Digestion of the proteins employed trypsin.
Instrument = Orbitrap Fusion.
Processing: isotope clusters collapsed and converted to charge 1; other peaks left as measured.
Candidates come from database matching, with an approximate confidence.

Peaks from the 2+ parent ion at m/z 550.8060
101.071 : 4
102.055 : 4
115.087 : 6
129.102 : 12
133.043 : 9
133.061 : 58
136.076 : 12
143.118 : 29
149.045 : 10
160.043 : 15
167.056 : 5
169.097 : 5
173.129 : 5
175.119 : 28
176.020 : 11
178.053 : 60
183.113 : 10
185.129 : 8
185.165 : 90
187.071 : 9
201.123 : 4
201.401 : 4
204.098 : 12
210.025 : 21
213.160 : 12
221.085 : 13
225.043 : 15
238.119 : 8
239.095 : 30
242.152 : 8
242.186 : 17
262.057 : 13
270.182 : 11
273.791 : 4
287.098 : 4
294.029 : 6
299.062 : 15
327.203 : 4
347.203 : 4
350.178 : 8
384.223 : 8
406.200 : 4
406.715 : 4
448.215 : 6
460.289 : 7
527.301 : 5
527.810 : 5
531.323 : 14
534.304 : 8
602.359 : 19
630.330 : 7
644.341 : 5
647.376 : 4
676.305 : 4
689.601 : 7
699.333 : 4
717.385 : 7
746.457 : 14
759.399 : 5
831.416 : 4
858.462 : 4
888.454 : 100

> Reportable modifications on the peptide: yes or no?
None.

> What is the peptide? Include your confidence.
VIGNDAALTAR - 99%

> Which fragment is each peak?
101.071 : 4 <none>
102.055 : 4 <none>
115.087 : 6 <none>
129.102 : 12 <none>
133.043 : 9 <none>
133.061 : 58 <none>
136.076 : 12 <none>
143.118 : 29 <none>
149.045 : 10 <none>
160.043 : 15 <none>
167.056 : 5 <none>
169.097 : 5 <none>
173.129 : 5 <none>
175.119 : 28 <y1>
176.020 : 11 <none>
178.053 : 60 <none>
183.113 : 10 <none>
185.129 : 8 <none>
185.165 : 90 <a2>
187.071 : 9 <none>
201.123 : 4 <none>
201.401 : 4 <none>
204.098 : 12 <none>
210.025 : 21 <none>
213.160 : 12 <b2>
221.085 : 13 <none>
225.043 : 15 <none>
238.119 : 8 <none>
239.095 : 30 <none>
242.152 : 8 <none>
242.186 : 17 <a3>
262.057 : 13 <none>
270.182 : 11 <b3>
273.791 : 4 <none>
287.098 : 4 <internal GND>
294.029 : 6 <none>
299.062 : 15 <none>
327.203 : 4 <none>
347.203 : 4 <y3>
350.178 : 8 <none>
384.223 : 8 <b4>
406.200 : 4 <none>
406.715 : 4 <none>
448.215 : 6 <none>
460.289 : 7 <y4>
527.301 : 5 <none>
527.810 : 5 <none>
531.323 : 14 <y5>
534.304 : 8 <none>
602.359 : 19 <y6>
630.330 : 7 <none>
644.341 : 5 <none>
647.376 : 4 <none>
676.305 : 4 <none>
689.601 : 7 <none>
699.333 : 4 <none>
717.385 : 7 <y7>
746.457 : 14 <none>
759.399 : 5 <none>
831.416 : 4 <y8>
858.462 : 4 <none>
888.454 : 100 <y9>

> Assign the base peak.
The identity of the m/z 888.454 peak is y9: the last 9 residues (GNDAALTAR), charge 1+.